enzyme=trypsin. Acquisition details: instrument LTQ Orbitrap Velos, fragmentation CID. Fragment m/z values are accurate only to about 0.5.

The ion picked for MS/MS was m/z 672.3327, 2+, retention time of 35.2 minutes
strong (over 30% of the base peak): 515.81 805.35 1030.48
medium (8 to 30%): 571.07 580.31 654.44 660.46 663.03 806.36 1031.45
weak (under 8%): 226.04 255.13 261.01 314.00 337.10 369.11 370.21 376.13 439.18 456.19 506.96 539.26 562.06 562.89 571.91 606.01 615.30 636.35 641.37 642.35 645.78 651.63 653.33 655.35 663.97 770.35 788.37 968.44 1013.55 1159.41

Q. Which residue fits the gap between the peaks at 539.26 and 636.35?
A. The peaks are 97.09 apart, matching proline (P) with residue mass 97.05.

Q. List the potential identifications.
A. ALEPQPQGFDNK
ID confidence: confident, 99%

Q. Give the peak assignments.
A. y2 (261.01), y3 (376.13), y9²⁺ (515.81), b5 (539.26), y5 (580.31), b6 (636.35), parent-H2O²⁺ (663.03), y7-NH3 (788.37), y7 (805.35), y7+i (806.36), b9 (968.44), y9-NH3 (1013.55), y9 (1030.48), y9+i (1031.45), y10 (1159.41)

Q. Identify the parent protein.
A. Cadherin-related family member 5 (A0A8D1VJG7), residues 689 to 700; the same sequence is also encoded elsewhere (other genes: 10).

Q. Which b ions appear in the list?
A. b5, b6 and b9.

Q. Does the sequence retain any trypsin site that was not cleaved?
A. No, none.

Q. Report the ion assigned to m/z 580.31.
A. Peak at m/z 580.31, assigned y5: the last 5 residues (GFDNK), charge 1+.